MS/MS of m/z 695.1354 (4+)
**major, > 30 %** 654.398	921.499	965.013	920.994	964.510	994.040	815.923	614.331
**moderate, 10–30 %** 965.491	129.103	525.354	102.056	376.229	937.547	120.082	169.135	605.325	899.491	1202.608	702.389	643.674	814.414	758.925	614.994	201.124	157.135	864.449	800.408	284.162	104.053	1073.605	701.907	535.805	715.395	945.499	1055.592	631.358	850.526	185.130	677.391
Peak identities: 631.358 -> y5; 702.389 -> y6; 1202.608 -> y10; 815.923 -> y14^2; 920.994 -> y16^2; 614.331 -> y16^3; 964.510 -> y17^2; 525.354 -> b5; 654.398 -> b6; 376.229 -> b7^2; 850.526 -> b8; 937.547 -> b9; 129.103 -> y1-18; 814.414 -> y7-17; 201.124 -> internal SL; 284.162 -> internal PVS; 102.056 -> imm E; 921.499 -> y16^2+i; 965.013 -> y17^2+i
Likeliest peptide: GRVVLEPVSPLDSLLEELEAEARQK
Estimated probability: 90%
Elemental formula: C121H205N33O41; Bonds covered: 9 of 24; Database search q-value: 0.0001; Protein match: Looped-hinge helix DNA binding domain-containing protein, AbrB family (SAMN02745219_02088, A0A1M6HR69); Position in protein: 37-61; Precursor neutral mass: 2776.512 Da; Order taken from the database: G1-L5, P10-L11, D12-L15, E16-E19, E21-K25

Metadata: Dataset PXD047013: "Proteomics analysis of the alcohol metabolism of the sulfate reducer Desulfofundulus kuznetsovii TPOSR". The sample derives from Desulfofundulus sp. TPOSR. Conditions of this sample: strain: TPOSR (DSM 110707); genome: GCF_011393055.1; material: cells; treatment: lactate (20 mM) as electron donor; time: mid-exponential phase. The protease here was trypsin. Instrument: Orbitrap Exploris 480, HCD.